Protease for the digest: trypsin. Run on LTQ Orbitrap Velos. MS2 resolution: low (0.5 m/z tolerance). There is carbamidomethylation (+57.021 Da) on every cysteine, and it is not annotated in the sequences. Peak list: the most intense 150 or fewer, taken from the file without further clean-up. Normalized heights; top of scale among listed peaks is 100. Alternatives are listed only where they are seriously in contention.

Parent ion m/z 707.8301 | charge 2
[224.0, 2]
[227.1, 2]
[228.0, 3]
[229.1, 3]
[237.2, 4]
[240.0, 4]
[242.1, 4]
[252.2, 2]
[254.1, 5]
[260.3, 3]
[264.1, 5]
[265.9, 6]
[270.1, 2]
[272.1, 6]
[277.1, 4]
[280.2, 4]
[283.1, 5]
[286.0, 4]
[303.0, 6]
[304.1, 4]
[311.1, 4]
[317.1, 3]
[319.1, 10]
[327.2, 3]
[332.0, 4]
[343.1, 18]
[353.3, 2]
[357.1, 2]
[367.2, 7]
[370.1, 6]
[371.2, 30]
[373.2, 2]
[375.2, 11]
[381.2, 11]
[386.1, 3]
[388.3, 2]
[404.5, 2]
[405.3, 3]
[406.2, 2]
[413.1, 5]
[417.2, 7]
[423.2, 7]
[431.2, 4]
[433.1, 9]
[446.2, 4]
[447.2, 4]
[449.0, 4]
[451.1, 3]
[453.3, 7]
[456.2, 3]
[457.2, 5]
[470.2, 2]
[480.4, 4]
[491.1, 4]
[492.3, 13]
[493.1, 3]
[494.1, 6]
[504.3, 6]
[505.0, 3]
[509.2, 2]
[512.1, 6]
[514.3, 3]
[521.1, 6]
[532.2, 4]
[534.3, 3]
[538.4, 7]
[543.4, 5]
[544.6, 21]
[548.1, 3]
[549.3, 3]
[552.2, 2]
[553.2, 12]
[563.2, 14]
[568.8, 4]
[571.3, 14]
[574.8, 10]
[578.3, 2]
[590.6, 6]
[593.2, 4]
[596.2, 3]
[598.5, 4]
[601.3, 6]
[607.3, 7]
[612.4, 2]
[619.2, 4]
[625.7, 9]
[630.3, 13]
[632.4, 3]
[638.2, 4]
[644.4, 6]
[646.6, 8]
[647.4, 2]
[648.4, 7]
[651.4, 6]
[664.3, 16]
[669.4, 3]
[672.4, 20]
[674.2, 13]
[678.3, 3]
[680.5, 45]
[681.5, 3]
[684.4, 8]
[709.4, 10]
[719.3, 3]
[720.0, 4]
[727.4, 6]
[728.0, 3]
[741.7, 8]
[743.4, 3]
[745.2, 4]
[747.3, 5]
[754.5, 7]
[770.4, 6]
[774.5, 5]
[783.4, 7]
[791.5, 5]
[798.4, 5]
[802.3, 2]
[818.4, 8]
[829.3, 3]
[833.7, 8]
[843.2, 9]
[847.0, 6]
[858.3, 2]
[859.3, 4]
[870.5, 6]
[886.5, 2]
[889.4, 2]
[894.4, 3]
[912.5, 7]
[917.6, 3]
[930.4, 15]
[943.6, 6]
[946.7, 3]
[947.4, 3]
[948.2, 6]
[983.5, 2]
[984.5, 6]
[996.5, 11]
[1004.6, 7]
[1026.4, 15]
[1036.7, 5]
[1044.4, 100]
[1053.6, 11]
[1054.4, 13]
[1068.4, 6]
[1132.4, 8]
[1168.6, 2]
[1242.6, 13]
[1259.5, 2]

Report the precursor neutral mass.
(m/z − 1.00728) × 2 = 1413.646 Da.

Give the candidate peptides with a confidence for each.
LAGEPEADEAEQR
Match probability: 99%

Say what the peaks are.
b(3) 242.1 | a(4) 343.1 | b(4) 371.2 | y(5) 632.4 | y(6) 747.3 | b(8) 783.4 | y(7) 818.4 | b(9)-H2O 894.4 | b(9) 912.5 | y(8)-NH3 930.4 | y(8) 947.4 | b(10) 983.5 | y(9)-H2O 1026.4 | y(9) 1044.4

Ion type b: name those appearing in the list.
b3, b4, b8, b9 and b10.